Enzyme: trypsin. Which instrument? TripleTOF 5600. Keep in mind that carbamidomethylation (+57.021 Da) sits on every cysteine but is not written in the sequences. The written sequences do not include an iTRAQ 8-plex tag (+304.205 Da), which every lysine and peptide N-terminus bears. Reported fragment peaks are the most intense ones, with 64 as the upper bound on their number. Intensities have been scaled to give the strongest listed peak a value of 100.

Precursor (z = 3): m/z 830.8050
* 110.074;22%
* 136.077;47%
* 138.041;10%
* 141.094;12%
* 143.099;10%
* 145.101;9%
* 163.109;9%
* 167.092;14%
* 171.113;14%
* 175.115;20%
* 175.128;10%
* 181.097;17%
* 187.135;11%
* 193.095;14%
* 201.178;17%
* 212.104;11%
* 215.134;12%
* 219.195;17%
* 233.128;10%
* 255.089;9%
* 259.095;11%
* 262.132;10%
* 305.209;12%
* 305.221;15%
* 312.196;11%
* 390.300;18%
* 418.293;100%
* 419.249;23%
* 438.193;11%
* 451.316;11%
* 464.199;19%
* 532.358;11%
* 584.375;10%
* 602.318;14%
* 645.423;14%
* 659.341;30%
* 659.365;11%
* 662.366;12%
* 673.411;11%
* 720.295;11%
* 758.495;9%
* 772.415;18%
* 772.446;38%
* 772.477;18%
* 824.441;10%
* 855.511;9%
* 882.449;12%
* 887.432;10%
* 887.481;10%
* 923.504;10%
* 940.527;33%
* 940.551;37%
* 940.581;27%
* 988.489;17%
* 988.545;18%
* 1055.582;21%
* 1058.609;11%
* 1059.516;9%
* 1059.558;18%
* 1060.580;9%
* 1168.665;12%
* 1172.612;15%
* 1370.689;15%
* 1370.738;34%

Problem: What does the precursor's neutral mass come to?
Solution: A neutral mass of 2489.393 Da follows from (m/z − 1.00728) × 3.

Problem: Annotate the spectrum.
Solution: 175.115 is y1, 602.318 is y5, 659.341 is y6, 772.415 is y7, 988.489 is y9, 1059.516 is y10, 1172.612 is y11, 418.293 is b1, 673.411 is b4, 772.477 is b5, 584.375 is b3-H2O, 390.300 is a1, 136.077 is imm Y, 305.209 is cleaved tag

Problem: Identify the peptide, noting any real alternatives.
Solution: IPSAVGYQPTLATDLGGLQER
Reliability: 99%